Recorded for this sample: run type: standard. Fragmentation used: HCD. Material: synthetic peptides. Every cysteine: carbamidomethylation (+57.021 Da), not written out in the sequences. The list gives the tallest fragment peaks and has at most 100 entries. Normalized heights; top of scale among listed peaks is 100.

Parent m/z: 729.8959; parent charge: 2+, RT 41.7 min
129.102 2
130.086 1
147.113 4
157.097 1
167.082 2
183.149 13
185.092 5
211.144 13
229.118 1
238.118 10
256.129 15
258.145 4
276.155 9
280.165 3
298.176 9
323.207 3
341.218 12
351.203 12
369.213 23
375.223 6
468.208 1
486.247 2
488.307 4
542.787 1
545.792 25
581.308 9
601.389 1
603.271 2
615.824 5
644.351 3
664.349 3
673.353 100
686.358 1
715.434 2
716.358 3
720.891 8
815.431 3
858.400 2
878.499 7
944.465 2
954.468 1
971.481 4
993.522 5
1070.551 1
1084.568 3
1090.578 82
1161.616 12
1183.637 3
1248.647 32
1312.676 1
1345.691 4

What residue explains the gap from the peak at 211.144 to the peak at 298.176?
For a gap of 87.032, the match is serine (S), with residue mass 87.032.

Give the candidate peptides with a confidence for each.
LPSAPDYNLLVEK
Certainty: very high

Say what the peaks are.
[(129.10, "y1-H2O"), (130.09, "y1-NH3"), (147.11, "y1"), (157.10, "PS-CO internal"), (167.08, "PS-H2O internal"), (183.15, "a2"), (185.09, "PS internal"), (211.14, "b2"), (229.12, "VE internal"), (238.12, "PSA-H2O internal"), (256.13, "PSA internal"), (258.15, "y2-H2O"), (276.16, "y2"), (280.17, "b3-H2O"), (298.18, "b3"), (341.22, "a4"), (351.20, "b4-H2O"), (369.21, "b4"), (375.22, "y3"), (468.21, "PSAPD internal"), (488.31, "y4"), (545.79, "y9++"), (581.31, "y10++"), (601.39, "y5"), (615.82, "y11-H2O++"), (664.35, "y12-H2O++"), (673.35, "y12++"), (715.43, "y6"), (716.36, "PDYNLL internal"), (720.89, "parent-H2O++"), (858.40, "b8"), (878.50, "y7"), (971.48, "b9"), (993.52, "y8"), (1084.57, "b10"), (1090.58, "y9"), (1161.62, "y10"), (1183.64, "b11"), (1248.65, "y11"), (1312.68, "b12"), (1345.69, "y12")]

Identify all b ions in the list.
b2, b3, b4, b8, b9, b10, b11 and b12.

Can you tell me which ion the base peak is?
Ion y12++ is the peak at m/z 673.353: the last 12 residues (PSAPDYNLLVEK), charge 2+.

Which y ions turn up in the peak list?
y1, y2, y3, y4, y5, y6, y7, y8, y9, y10, y11 and y12.